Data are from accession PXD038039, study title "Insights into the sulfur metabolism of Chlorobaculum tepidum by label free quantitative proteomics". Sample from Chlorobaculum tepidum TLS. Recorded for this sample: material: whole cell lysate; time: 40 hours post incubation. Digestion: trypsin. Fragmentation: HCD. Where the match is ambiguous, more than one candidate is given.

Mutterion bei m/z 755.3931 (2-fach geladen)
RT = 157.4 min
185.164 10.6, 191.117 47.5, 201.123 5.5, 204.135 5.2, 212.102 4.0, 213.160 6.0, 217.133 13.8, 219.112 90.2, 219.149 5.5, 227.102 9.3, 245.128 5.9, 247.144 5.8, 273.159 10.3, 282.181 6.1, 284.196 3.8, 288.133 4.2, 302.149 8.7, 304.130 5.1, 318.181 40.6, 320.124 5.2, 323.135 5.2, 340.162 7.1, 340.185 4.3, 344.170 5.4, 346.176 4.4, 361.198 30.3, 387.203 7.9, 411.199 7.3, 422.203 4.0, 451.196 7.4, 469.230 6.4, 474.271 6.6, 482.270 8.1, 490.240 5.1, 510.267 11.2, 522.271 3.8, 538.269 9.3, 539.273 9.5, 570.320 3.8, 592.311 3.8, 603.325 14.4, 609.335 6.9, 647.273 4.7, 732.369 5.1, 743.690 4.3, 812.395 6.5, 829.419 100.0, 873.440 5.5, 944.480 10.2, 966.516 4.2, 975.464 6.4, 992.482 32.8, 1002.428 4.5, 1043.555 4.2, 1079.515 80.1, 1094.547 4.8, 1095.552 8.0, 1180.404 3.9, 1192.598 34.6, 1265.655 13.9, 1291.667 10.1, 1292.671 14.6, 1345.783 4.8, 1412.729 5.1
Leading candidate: AFVLSYPEIEWR - 99%
Mods: none
Chemical formula: C73H104N16O19
Mass error: +3.5 ppm
Bonds covered: 9 of 11
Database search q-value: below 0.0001
Species: Chlorobaculum tepidum
Ions assigned: [(361.198, "y2"), (490.240, "y3"), (603.325, "y4"), (732.369, "y5"), (829.419, "y6"), (992.482, "y7"), (1079.515, "y8"), (1192.598, "y9"), (1291.667, "y10"), (219.112, "b2"), (318.181, "b3"), (344.170, "y2-NH3"), (812.395, "y6-NH3"), (975.464, "y7-NH3"), (191.117, "a2"), (185.164, "int. VL-CO"), (201.123, "int. LS"), (213.160, "int. VL"), (219.149, "int. FV-CO"), (227.102, "int. PE"), (247.144, "int. FV"), (340.185, "int. PEI"), (469.230, "int. PEIE"), (1292.671, "y10 M+1")]